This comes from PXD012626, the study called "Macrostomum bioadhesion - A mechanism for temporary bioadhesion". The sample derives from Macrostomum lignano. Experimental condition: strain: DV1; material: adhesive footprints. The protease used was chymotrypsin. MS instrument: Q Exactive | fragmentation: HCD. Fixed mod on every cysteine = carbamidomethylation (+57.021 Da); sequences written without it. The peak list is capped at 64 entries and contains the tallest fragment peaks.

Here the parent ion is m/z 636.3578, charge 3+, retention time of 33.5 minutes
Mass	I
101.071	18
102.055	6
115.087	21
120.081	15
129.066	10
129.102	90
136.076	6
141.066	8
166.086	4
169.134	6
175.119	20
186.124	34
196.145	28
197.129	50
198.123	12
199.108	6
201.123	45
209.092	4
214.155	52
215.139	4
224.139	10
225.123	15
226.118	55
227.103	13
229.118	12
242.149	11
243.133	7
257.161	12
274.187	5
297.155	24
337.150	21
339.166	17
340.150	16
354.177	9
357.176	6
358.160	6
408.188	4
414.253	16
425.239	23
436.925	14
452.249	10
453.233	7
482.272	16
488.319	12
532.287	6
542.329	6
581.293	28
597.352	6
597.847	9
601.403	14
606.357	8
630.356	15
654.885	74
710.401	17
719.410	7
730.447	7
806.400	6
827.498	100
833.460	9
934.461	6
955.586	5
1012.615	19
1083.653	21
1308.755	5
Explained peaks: 175.119 -> y1 +R | 274.187 -> y2 +V | 488.319 -> y4 +TI | 601.403 -> y5 +I | 730.447 -> y6 +E | 827.498 -> y7 +P | 414.253 -> y7++ | 955.586 -> y8 +K | 1012.615 -> y9 +G | 1083.653 -> y10 +A | 542.329 -> y10++ | 606.357 -> y11++ +Q | 1308.755 -> y12 +P | 654.885 -> y12++ | 719.410 -> y13++ +E | 833.460 -> y15++ +DI | 242.149 -> b2 +QL | 357.176 -> b3 +D | 257.161 -> y2-NH3 | 597.352 -> y11-H2O++ | 597.847 -> y11-NH3++ | 710.401 -> y13-H2O++ | 224.139 -> b2-H2O | 225.123 -> b2-NH3 | 339.166 -> b3-H2O | 340.150 -> b3-NH3 | 452.249 -> b4-H2O | 453.233 -> b4-NH3 | 581.293 -> b5-H2O | 806.400 -> b7-H2O | 934.461 -> b9-H2O | 101.071 -> a1 | 214.155 -> a2 | 630.356 -> precursor-H2O+++ | 129.066 -> int(AG) | 186.124 -> int(GK) | 197.129 -> int(IT-H2O) | 198.123 -> int(PQ-CO) | 199.108 -> int(EP-CO) | 201.123 -> int(LD-CO) | 209.092 -> int(EP-H2O) | 215.139 -> int(IT) | 226.118 -> int(PQ) | 227.103 -> int(EP) | 229.118 -> int(LD) | 243.133 -> int(IE) | 297.155 -> int(PQA) | 354.177 -> int(PQAG) | 358.160 -> int(DIE) | 482.272 -> int(PQAGK) | 102.055 -> E immonium
Suggested sequence: QLDIEPQAGKPEITIVR (confidence 99%)
Modified residues: none; Calculated monoisotopic mass: 1906.0524 Da; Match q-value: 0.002; Order not fixed by the main ion series: Q1-L2, T14-I15